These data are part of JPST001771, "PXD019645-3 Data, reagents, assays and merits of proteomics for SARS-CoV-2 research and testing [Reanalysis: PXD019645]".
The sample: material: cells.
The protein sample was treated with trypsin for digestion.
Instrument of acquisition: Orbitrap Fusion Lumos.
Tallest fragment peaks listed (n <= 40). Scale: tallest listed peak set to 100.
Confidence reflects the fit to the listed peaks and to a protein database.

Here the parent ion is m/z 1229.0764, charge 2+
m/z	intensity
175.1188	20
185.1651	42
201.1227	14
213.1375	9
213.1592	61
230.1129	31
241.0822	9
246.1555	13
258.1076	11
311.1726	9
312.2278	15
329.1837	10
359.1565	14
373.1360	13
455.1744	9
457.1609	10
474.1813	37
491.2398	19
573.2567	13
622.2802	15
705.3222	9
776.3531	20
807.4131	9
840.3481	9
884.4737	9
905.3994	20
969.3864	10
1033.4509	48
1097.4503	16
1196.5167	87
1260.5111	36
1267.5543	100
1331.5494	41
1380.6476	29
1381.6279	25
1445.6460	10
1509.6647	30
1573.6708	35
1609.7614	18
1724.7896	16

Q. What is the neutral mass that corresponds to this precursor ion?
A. The m/z less the proton mass (1.00728), all multiplied by 2, is 2456.138 Da.

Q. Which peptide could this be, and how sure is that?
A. LVVTQEDVELAYQEAM[+15.9949]MNMAR
How sure: high

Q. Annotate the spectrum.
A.
y1: 175.1188
y2: 246.1555
y4: 491.2398
y5: 622.2802
y7: 840.3481
y8: 969.3864
y9: 1097.4503
y10: 1260.5111
y11: 1331.5494
y13: 1573.6708
b2: 213.1592
b3: 312.2278
b8: 884.4737
y7-64: 776.3531
y8-64: 905.3994
y9-64: 1033.4509
y10-64: 1196.5167
y11-64: 1267.5543
a2: 185.1651
VTQ-18 internal: 311.1726
VTQ internal: 329.1837
TQE internal: 359.1565
QED internal: 373.1360
TQED internal: 474.1813

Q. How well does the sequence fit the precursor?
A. Theoretical m/z = 1229.0766, thus error = -0.1 ppm.

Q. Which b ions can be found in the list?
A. b2, b3 and b8.

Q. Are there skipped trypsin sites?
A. None present.

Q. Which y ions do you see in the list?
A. y1, y2, y4, y5, y7, y8, y9, y10, y11 and y13.